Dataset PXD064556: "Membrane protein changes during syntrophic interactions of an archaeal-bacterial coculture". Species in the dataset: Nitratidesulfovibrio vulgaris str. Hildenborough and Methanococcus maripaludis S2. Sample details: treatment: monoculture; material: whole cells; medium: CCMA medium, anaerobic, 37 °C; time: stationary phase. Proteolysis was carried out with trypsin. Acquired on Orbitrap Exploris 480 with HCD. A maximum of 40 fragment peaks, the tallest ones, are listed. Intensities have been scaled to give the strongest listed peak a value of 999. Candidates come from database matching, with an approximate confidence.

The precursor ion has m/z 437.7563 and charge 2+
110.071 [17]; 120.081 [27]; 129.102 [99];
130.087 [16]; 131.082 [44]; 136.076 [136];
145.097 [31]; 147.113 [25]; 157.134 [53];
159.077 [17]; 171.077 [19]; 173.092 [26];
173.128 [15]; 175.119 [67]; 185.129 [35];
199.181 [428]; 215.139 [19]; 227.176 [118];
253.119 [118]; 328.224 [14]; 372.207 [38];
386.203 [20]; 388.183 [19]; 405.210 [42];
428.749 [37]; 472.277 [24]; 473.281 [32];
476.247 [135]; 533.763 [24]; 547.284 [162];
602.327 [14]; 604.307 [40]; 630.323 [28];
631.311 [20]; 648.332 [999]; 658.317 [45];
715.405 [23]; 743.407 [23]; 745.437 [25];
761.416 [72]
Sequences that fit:
- LITAATER [0.99]
PTMs: none; Theoretical neutral mass: 873.4920 Da; Mass error: +6.9 ppm; Explained intensity: 72%; Bonds covered: 6 of 7; Species: Methanococcus maripaludis; Neutral mass: 873.498 Da; Specificity: one end was not made by the enzyme; Order not fixed by the main ion series: T6-E7
Assigned peaks: int(TA-CO) at 145.097; int(TA) at 173.092; y1 at 175.119; a2 at 199.181; int(IT) at 215.139; b2 at 227.176; b3 at 328.224; y7-H2O++ at 372.207; y3-NH3 at 388.183; y3 at 405.210; precursor-H2O++ at 428.749; y4 at 476.247; y5 at 547.284; y6-H2O at 630.323; y6-NH3 at 631.311; y6 at 648.332; y7-H2O at 743.407; y7 at 761.416